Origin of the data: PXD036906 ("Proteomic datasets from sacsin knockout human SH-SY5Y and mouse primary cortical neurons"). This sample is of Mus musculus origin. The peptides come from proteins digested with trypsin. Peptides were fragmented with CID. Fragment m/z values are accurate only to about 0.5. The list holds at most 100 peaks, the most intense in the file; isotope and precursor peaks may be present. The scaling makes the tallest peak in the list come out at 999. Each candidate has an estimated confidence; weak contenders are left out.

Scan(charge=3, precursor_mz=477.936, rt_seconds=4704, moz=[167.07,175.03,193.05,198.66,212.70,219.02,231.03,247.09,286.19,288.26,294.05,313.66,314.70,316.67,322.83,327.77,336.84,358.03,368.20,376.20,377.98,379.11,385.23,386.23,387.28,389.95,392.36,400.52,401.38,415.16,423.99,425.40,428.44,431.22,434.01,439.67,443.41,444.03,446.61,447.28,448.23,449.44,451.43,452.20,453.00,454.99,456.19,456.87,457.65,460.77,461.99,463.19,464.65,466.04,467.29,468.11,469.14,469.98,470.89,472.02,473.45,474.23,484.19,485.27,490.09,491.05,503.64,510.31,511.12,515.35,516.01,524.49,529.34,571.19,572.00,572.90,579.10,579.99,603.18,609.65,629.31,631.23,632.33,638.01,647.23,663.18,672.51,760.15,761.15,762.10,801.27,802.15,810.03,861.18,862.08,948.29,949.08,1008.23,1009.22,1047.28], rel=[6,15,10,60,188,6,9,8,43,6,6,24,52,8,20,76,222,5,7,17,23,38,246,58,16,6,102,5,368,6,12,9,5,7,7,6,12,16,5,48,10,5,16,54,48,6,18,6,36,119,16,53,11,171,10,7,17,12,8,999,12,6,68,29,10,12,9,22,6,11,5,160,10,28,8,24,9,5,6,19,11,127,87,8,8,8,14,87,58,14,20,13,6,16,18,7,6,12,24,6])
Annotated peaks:
385.23,y3
484.19,y4
631.23,y5
760.15,y6
212.70,b1++
571.19,b2
286.19,b2++
336.84,b3++
401.38,b4++
524.49,b6++
572.90,b7++
392.36,b4-H2O++
466.04,b5-H2O++ or b5-NH3++
472.02,precursor-H2O+++
386.23,y3 isotope
485.27,y4 isotope
572.00,b2 isotope
Hits: {"[+229.1629]-H[+57.0215]FTEFVPLR": 0.90}
Chemical formula: C65[13C]4H103N16[15N]O16 | Bond coverage: 7 of 8 | From protein: V-type proton ATPase catalytic subunit A (Atp6v1a, P50516) | Position in protein: 468-476 | Species: Mus musculus | Precursor neutral mass: 1430.786 Da | Order not fixed by the main ion series: L8-R9